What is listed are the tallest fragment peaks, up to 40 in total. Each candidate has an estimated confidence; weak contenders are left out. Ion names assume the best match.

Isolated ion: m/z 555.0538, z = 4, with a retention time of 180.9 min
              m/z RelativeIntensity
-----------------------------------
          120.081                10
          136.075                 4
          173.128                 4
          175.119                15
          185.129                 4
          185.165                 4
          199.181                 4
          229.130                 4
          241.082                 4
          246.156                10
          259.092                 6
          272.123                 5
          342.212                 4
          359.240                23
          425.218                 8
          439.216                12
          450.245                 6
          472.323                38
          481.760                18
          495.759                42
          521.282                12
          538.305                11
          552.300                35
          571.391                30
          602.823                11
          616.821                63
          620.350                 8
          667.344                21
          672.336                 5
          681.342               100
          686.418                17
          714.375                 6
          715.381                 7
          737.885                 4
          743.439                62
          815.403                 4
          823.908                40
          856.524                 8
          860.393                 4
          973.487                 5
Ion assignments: 136.075 = Y immonium | 175.119 = y1 | 185.129 = internal LA | 229.130 = y2-NH3 | 241.082 = internal EE-H2O | 246.156 = y2 | 259.092 = internal EE | 272.123 = internal GDV | 342.212 = y3-NH3 | 359.240 = y3 | 439.216 = b7++ | 472.323 = y4 | 495.759 = b8++ | 552.300 = b9++ | 571.391 = y5 | 616.821 = b10++ | 672.336 = b11-H2O++ | 681.342 = b11++ | 686.418 = y6 | 737.885 = b12++ | 743.439 = y7 | 815.403 = b14-NH3++ | 823.908 = b14++ | 856.524 = y8 | 860.393 = b7-NH3 | 973.487 = b8-NH3
Possible peptides:
- RRQESGYLIEEIGDVLLAR, very high, 99%
Modified residues: none; Monoisotopic mass: 2216.1913 Da; Bonds covered: 12 of 18; Source protein: Rho guanine nucleotide exchange factor 1 (ARHGEF1, Q92888); Observed mass: 2216.186 Da; Order not fixed by the main ion series: R1-Y7

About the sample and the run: The sample is from Homo sapiens. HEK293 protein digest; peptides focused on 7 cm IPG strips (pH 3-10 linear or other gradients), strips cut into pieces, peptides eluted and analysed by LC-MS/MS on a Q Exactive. The proteins underwent trypsin digestion. Note that fragmentation was by HCD.